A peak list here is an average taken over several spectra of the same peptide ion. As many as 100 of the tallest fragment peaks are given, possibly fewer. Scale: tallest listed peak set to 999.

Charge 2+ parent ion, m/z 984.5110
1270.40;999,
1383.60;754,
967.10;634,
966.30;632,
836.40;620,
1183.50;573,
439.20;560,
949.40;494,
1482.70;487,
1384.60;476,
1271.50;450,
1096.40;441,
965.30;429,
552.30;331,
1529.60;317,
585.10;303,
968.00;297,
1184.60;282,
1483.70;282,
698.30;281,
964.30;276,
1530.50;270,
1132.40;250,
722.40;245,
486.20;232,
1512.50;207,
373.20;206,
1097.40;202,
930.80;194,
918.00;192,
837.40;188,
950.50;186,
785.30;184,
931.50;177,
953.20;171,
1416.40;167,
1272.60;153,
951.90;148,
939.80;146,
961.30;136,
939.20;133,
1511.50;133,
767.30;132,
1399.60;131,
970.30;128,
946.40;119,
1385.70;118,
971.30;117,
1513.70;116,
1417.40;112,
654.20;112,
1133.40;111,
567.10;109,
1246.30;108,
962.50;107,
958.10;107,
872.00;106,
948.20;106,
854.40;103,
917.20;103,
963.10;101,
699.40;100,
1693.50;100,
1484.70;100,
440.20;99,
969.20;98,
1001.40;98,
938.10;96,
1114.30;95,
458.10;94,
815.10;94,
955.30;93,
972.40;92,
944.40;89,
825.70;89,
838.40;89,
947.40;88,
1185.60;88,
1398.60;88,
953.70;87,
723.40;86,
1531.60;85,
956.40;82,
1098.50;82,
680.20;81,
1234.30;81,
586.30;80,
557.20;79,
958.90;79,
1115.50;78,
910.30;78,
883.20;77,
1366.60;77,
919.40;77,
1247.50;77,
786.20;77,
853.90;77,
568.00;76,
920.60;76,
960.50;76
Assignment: C[+57.0215]PDIVLSSFLNGLIYEK, probability 0.99
Monoisotopic mass: 1967.0074 Da | Protein match: Uncharacterized protein YehS (yehS, P33355) | Residues: 52-68
Peak labels: b3 = 373.20, y3 = 439.20, y3 isotope = 440.20, a4 = 458.10, b4 = 486.20, y4 = 552.30, a5 = 557.20, b5-H2O = 567.10, b5 = 585.10, b6-H2O = 680.20, b6 = 698.30, b6 isotope = 699.40, y6 = 722.40, y6 isotope = 723.40, b7-H2O = 767.30, b7 = 785.30, b7 isotope = 786.20, y7 = 836.40, y7 isotope = 837.40, b8-H2O = 854.40, y8 = 949.40, y8 isotope = 950.50, b9-H2O = 1001.40, y9 = 1096.40, y9 isotope = 1097.40, b10 = 1132.40, b10 isotope = 1133.40, y10 = 1183.50, y10 isotope = 1184.60, b11 = 1246.30, b11 isotope = 1247.50, y11 = 1270.40, y11 isotope = 1271.50, y12-NH3 = 1366.60, y12 = 1383.60, y12 isotope = 1384.60, b13-H2O = 1398.60, b13-NH3 = 1399.60, b13 = 1416.40, b13 isotope = 1417.40, y13 = 1482.70, y13 isotope = 1483.70, b14 = 1529.60, b14 isotope = 1530.50

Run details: Organism of origin: Escherichia coli. Fragmentation technique: CID. Fragment m/z values are accurate only to about 0.5.